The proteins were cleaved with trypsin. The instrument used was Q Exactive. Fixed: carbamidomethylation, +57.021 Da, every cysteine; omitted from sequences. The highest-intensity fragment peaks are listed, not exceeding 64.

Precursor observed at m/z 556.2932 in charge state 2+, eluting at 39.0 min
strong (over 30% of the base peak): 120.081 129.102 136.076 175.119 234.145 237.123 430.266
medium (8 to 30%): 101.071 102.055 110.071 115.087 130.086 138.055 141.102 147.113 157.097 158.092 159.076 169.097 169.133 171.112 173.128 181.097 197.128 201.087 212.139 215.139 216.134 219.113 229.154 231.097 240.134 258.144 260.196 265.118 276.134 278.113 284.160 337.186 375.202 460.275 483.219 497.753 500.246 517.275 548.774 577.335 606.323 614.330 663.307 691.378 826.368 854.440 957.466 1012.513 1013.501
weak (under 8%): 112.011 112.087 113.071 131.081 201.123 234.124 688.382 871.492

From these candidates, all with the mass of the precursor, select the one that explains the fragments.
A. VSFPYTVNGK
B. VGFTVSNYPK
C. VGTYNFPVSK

VGTYNFPVSK, option C.

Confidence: 0.99
Fragment ions: {"imm F": 120.081, "a2": 129.102, "y1-NH3": 130.086, "internal GT-CO": 131.081, "imm Y": 136.076, "y1": 147.113, "b2": 157.097, "internal GT": 159.076, "internal PV-CO": 169.133, "internal PV": 197.128, "y2-H2O": 216.134, "y2": 234.145, "internal TY-CO": 237.123, "b3-H2O": 240.134, "b3": 258.144, "internal TY": 265.118, "internal YN": 278.113, "internal PVS": 284.160, "y6-H2O 2+": 337.186, "y4": 430.266, "y9-H2O 2+": 497.753, "y5": 577.335, "y6": 691.378, "y7": 854.440, "y9": 1012.513}